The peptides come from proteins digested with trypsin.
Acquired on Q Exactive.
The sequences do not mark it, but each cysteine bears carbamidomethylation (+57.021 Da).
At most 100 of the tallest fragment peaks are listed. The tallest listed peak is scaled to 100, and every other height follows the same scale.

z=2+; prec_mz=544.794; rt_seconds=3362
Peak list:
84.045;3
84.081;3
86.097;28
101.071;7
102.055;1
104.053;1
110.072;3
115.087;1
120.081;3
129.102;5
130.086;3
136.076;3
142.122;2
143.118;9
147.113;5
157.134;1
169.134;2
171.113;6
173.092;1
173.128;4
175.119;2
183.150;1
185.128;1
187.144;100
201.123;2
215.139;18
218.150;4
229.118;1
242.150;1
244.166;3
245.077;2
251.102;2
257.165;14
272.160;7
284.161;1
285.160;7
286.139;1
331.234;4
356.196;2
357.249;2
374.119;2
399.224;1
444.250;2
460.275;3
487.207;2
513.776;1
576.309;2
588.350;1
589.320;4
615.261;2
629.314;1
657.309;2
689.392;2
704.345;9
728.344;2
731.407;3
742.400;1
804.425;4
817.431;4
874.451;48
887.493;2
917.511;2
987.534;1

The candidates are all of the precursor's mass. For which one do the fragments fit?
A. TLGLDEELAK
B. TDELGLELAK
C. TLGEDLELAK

A fits best.

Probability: 99%
Peak assignments: a2+ = 187.144; y8+ = 874.451; imm L/I = 86.097; b2+ = 215.139; internal LG-CO = 143.118; y6+ = 704.345; b3+ = 272.160; internal LG = 171.113; y1+ = 147.113; y1-H2O+ = 129.102; y3+ = 331.234; y2+ = 218.150; y7+ = 817.431; y5+ = 589.320; y1-NH3+ = 130.086; imm E-H2O = 84.045; a3+ = 244.166; y4+ = 460.275; imm K-NH3 = 84.081; internal DEE = 374.119; y2-NH3+ = 201.123; internal LDEE = 487.207; internal DE = 245.077; internal LA-CO = 157.134; internal LGLD = 399.224; imm E = 102.055; y9+ = 987.534; internal GLD = 286.139; internal LD = 229.118; b6+ = 629.314; internal LA = 185.128